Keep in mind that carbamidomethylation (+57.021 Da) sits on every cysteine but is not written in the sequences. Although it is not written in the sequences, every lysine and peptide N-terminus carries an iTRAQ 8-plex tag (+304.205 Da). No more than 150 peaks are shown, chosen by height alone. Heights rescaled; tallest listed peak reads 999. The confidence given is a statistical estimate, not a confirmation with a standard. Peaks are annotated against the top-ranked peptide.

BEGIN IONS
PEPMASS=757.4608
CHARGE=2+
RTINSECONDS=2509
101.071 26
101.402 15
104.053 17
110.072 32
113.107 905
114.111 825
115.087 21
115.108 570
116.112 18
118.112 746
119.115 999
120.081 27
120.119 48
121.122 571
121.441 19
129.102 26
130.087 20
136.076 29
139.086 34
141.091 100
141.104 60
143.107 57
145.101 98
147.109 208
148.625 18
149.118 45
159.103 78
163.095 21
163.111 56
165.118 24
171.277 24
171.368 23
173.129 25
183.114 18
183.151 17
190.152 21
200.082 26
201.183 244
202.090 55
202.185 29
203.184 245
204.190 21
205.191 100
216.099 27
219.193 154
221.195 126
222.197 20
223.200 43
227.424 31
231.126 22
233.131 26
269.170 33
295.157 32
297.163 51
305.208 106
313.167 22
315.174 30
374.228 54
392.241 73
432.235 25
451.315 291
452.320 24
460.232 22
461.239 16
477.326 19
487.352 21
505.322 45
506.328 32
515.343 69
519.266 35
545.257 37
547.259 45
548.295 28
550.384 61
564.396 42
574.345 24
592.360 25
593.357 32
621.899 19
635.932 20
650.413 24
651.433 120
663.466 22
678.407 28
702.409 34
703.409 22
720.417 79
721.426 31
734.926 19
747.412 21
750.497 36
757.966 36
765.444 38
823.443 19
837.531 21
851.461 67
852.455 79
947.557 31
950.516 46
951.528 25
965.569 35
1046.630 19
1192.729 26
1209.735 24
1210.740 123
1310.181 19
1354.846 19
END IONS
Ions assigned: 101.07 immonium Q, 104.05 immonium M, 113.11 reporter, 114.11 reporter, 115.11 reporter, 116.11 reporter, 118.11 reporter, 119.12 reporter, 120.12 reporter, 121.12 reporter, 305.21 intact tag, 392.24 b1, 451.32 y1, 452.32 y1 iso1, 477.33 a2, 505.32 b2, 564.40 y2, 574.35 b3-18, 592.36 b3, 663.47 y3, 702.41 b4-18, 703.41 b4-18 iso1, 720.42 b4, 721.43 b4 iso1, 851.46 b5, 950.52 b6
ID: SLSQMVLK
Reliability: near certain
Other candidates: n/a
Mods: only the fixed ones; Mass error: -5.8 ppm; Backbone bonds with an ion: 7 of 7; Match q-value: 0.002; Measured neutral mass: 1512.907 Da; Residues whose order the peaks leave open: none

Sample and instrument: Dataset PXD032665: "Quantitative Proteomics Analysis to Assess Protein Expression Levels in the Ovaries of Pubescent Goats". In terms of species, the sample is from Capra hircus. Recorded for this sample: strain: Anhui white goat; material: ovary; itraq mix: prepubertal and pubertal ovaries. Proteins were subjected to digestion with trypsin. MS/MS acquired on Q Exactive HF.